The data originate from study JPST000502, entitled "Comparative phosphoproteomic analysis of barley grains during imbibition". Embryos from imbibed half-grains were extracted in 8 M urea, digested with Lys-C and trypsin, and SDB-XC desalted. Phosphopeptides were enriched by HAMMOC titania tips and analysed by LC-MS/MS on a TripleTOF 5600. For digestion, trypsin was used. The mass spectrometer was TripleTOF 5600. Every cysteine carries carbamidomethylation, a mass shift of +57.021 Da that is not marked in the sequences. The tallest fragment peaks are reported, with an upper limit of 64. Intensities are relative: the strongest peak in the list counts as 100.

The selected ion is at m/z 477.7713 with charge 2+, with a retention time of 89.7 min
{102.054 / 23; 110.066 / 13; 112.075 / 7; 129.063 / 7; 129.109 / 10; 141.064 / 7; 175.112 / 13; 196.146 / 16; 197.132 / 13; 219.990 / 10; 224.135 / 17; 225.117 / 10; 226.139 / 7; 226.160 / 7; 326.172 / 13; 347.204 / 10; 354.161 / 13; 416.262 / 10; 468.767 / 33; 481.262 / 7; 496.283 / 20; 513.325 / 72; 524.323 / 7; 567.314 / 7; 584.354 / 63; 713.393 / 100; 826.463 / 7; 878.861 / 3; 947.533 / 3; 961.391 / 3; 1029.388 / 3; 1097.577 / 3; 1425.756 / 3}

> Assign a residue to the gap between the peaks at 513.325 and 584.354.
The spacing of 71.029 matches alanine (A), whose residue mass is 71.037.

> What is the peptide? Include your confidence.
QLEAPLQR
Estimated confidence: 99%

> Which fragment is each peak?
416.262  y3
513.325  y4
584.354  y5
713.393  y6
496.283  y4-NH3
567.314  y5-NH3
224.135  b2-H2O
354.161  b3-NH3
468.767  p-H2O^2+
102.054  immonium E

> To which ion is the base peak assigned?
That's y6 at m/z 713.393, in other words the last 6 residues (EAPLQR), charge 1+.

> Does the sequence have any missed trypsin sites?
No missed sites.

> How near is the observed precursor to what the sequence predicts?
Error -1.4 ppm vs. calculated m/z 477.7720.

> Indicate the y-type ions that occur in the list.
y3, y4, y5 and y6.